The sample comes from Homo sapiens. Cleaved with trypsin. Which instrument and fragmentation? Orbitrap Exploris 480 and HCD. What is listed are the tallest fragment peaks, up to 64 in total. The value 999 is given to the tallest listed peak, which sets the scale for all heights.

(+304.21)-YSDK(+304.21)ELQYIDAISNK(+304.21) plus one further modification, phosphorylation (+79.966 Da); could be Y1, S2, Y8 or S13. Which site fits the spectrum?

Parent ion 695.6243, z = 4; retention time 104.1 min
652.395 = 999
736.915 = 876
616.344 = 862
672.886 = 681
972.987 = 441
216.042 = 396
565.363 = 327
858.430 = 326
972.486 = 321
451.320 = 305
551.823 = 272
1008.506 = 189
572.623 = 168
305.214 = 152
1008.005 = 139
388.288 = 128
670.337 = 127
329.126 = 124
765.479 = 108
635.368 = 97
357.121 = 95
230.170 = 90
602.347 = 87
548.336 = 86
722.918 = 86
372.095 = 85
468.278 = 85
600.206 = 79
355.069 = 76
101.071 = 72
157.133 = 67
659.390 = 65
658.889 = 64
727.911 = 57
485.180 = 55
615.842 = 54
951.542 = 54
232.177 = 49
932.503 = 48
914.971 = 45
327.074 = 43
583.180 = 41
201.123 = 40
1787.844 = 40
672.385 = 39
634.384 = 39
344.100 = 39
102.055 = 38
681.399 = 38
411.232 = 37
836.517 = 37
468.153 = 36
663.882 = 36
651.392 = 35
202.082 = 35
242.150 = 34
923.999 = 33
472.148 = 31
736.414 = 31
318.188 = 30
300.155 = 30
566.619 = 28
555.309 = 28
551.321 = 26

The site is Y8, that is, (+304.21)-YSDK(+304.21)ELQY(+79.97)IDAISNK(+304.21). Y8, not S13, is consistent with y3 at 652.395, b8^2 at 858.430 and b10^2 at 972.486. ion(s): b5^2 at 616.344, b6^2 at 672.886 and b7^2 at 736.915 | fits: Y8 | does not fit: S2. When tested against b5^2 at 616.344, b6^2 at 672.886 and b7^2 at 736.915, the placement at Y8 holds and the placement at Y1 does not.

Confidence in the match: near certain, 99%
Annotated peaks: 101.071 (imm(Q)) | 102.055 (imm(E)) | 201.123 (int(IS)) | 202.082 (int(SN)) | 216.042 (imm(Y(ph))) | 242.150 (int(LQ)) | 300.155 (int(IDA)) | 305.214 (tag ion) | 318.188 (y3-NH3^2) | 329.126 (int(Y(+79.97)I-CO)) | 344.100 (int(QY(+79.97)-CO)) | 357.121 (int(Y(+79.97)I)) | 372.095 (int(QY(+79.97))) | 451.320 (y1) | 468.278 (b1) | 472.148 (int(Y(+79.97)ID)) | 485.180 (int(LQY(+79.97))) | 548.336 (y2-NH3) | 551.823 (b4^2) | 555.309 (b2) | 565.363 (y2) | 600.206 (int(QY(+79.97)ID)) | 616.344 (b5^2) | 634.384 (y3-H2O) | 635.368 (y3-NH3) | 652.395 (y3) | 663.882 (b6-H2O^2) | 670.337 (b3) | 672.886 (b6^2) | 727.911 (b7-H2O^2) | 736.915 (b7^2) | 765.479 (y4) | 836.517 (y5) | 858.430 (b8^2) | 914.971 (b9^2) | 951.542 (y6) | 972.486 (b10^2) | 972.987 (b10^2 13C) | 1008.005 (b11^2) | 1008.506 (b11^2 13C)